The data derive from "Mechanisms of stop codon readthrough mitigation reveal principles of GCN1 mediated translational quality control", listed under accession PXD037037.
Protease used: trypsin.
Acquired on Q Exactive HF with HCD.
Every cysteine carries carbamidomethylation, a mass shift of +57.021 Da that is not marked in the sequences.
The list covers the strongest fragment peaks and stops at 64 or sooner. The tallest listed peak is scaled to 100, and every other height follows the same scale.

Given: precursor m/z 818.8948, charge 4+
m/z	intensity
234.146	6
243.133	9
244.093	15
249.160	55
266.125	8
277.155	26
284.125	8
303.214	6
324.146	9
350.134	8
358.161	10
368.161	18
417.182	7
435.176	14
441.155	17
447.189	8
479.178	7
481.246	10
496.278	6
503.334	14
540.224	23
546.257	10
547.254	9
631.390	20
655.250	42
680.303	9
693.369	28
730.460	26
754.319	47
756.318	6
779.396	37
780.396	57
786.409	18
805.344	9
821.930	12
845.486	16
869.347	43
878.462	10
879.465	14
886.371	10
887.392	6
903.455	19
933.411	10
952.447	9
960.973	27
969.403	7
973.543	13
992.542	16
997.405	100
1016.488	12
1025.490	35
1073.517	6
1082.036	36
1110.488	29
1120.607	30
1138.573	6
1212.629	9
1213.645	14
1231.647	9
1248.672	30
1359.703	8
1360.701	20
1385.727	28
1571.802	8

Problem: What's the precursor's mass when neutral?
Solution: 3271.550 Da, which is the difference m/z − 1.00728 multiplied by 4.

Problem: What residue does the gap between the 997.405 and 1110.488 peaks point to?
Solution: The match is leucine or isoleucine (L/I): gap 113.083, residue mass 113.084.

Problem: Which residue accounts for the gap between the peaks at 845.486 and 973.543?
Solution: Measured gap 128.057 versus residue mass 128.059: a match to glutamine (Q).

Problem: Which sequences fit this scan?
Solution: (ac)-M(ox)NHVDVDQILEDYAWHQFQDVQSLRK (99%)

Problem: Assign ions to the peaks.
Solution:
  243.133 int LE
  244.093 int DQ
  266.125 int HQ
  303.214 y2
  324.146 int WH
  350.134 int DYA
  358.161 int LED
  435.176 b7++
  441.155 b3
  479.178 int EDYA
  503.334 y4
  540.224 b4
  631.390 y5
  655.250 b5
  693.369 y11++
  730.460 y6
  754.319 b6
  786.409 y12++
  805.344 b7-CH4SO
  821.930 y13++
  845.486 y7
  869.347 b7
  903.455 y14++
  933.411 b8-CH4SO
  960.973 y15++
  973.543 y8
  997.405 b8
  1016.488 y16-H2O++
  1025.490 y16++
  1073.517 y17-NH3++
  1082.036 y17++
  1110.488 b9
  1120.607 y9
  1138.573 y18++
  1231.647 y10-NH3
  1248.672 y10
  1385.727 y11
  1571.802 y12
Looks chimeric with: YIFGYLVPADYVSK, charge 2, m/z 817.93; its peaks: y2 234.146, b2 277.155, b4 481.246, y4 496.278, y7 779.396, y8 878.462